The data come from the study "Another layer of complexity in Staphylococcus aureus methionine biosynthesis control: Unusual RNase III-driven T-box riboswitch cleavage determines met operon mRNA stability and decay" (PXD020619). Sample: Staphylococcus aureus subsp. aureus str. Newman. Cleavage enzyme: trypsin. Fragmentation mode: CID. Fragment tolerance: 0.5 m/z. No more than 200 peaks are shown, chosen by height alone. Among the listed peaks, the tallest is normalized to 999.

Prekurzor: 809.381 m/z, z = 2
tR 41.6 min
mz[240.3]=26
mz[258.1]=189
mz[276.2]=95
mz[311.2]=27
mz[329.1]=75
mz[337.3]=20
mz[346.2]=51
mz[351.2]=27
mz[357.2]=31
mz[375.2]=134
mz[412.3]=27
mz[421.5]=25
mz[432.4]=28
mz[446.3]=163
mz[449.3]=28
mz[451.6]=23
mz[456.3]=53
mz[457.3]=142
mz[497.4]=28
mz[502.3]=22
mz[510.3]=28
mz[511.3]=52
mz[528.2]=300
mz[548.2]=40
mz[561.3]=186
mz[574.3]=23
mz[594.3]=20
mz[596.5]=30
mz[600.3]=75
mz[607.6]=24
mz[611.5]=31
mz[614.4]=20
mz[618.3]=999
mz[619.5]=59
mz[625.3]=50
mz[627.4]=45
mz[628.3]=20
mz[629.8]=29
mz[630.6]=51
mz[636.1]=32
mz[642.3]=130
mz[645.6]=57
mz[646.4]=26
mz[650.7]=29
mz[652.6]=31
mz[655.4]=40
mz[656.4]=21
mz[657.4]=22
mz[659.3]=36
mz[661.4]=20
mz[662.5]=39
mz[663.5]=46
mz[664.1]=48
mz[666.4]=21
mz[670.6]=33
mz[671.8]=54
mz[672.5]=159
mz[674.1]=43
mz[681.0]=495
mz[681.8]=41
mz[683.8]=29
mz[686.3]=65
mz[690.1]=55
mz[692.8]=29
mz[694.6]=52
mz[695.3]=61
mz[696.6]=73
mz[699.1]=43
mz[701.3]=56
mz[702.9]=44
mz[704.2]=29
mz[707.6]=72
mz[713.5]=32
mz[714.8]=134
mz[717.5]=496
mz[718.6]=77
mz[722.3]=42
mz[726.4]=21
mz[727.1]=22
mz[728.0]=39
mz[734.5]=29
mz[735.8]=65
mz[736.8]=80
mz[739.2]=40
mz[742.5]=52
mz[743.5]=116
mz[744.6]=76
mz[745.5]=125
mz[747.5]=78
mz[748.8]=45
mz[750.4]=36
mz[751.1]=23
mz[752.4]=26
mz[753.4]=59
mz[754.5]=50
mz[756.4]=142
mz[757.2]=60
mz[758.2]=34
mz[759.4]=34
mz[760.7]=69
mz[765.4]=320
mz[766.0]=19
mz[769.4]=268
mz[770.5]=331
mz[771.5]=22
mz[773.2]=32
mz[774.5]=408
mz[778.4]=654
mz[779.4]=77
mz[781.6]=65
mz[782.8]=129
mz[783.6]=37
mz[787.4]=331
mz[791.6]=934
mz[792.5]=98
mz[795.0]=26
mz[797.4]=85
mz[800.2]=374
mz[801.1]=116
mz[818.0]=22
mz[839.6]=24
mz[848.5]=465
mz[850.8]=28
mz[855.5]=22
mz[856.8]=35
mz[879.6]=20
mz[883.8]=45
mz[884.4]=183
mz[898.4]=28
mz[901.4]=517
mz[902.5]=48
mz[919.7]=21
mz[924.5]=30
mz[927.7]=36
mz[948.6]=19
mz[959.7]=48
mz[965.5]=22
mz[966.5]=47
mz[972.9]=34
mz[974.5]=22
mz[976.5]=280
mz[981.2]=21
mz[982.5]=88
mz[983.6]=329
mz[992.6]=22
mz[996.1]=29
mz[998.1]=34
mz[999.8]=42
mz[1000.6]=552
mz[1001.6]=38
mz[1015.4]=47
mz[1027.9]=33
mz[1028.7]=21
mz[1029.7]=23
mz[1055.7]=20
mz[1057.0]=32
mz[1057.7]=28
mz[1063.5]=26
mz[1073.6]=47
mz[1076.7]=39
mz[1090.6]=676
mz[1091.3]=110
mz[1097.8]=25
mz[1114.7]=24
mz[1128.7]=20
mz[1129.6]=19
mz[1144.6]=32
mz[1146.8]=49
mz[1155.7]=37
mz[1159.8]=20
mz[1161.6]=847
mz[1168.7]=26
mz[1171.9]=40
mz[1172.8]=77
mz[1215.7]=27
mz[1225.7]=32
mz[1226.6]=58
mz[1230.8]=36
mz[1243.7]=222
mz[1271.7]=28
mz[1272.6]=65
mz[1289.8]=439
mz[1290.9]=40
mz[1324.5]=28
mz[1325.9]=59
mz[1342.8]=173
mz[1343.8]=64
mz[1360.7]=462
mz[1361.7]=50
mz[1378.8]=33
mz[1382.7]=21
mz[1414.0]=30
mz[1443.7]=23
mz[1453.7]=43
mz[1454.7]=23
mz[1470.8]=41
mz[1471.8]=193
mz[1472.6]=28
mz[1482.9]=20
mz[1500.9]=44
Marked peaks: b2-H2O at 240.3; b2 at 258.1; y2 at 276.2; b3-H2O at 311.2; b3 at 329.1; y3-H2O at 357.2; y3 at 375.2; y4 at 446.3; b4 at 457.3; b5-H2O at 510.3; b5-NH3 at 511.3; b5 at 528.2; y5 at 561.3; a6 at 614.4; y6 at 618.3; y6 M+1 at 619.5; b6-NH3 at 625.3; b6 at 642.3; y13^2 at 681.0; y7 at 717.5; y7 M+1 at 718.6; y14^2 at 745.5; b7-H2O at 752.4; b7-NH3 at 753.4; b7 at 770.5; b7 M+1 at 771.5; parent-H2O^2 at 800.2; y8 at 848.5; b8-NH3 at 884.4; b8 at 901.4; b8 M+1 at 902.5; y9 at 976.5; b9-H2O at 982.5; b9 at 1000.6; b9 M+1 at 1001.6; y10 at 1090.6; y11 at 1161.6; b12 at 1243.7; y12-H2O at 1271.7; y12-NH3 at 1272.6; y12 at 1289.8; y12 M+1 at 1290.9; b13 or y13-H2O at 1342.8; y13 at 1360.7; y13 M+1 at 1361.7; b14-H2O at 1453.7; b14 or y14-H2O at 1471.8
Proposed sequence: [Carbamidomethyl]-AEAQANQMVGDAVEK
Certainty: 0.60
Other possibilities: AE[Carbamidomethyl]AQANQMVGDAVEK (0.15)
The doubt is over which residue is modified.